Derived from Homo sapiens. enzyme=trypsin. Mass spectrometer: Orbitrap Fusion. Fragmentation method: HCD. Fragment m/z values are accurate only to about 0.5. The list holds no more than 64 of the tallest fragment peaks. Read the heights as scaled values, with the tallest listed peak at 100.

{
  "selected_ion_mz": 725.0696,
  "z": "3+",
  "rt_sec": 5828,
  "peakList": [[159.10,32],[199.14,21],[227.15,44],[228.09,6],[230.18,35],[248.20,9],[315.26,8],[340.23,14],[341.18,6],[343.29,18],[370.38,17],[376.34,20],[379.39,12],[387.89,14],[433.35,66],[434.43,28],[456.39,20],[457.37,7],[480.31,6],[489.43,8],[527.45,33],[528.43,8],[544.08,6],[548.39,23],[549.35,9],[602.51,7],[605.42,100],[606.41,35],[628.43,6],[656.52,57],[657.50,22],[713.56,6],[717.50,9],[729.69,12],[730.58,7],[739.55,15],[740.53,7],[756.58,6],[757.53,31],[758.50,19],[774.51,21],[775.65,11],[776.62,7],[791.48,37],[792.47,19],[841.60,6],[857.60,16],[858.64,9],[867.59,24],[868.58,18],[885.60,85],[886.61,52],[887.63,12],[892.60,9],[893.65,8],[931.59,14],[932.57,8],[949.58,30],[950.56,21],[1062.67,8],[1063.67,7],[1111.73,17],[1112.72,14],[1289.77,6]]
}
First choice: (tmt)-ILAETQPELGTWGDGK(tmt) 0.99
Mass error: +1.7 ppm | Intensity explained: 73% | Bond coverage: 14 of 15 | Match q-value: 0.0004 | Organism: Homo sapiens
Annotation: y4 605.42, b6 885.60, y2 433.35, b4 656.52, b6+i 886.61, y5 791.48, y4+i 606.41, b3 527.45, immonium W 159.10, b5 757.53, y7 949.58, b6-H2O 867.59, y3 548.39, b4+i 657.50, y7+i 950.56, y5-NH3 774.51, b2 456.39, y1 376.34, b5+i 758.50, y5+i 792.47, b1 343.29, b8 1111.73, a6 857.60, b5-H2O 739.55, b8+i 1112.72, y7-H2O 931.59, b5(2+) 379.39, y5-NH3+i 775.65, y6 892.60, y3+i 549.35, a1 315.26, y8 1062.67, b3+i 528.43, b5-H2O+i 740.53, b2+i 457.37, y8+i 1063.67, a4 628.43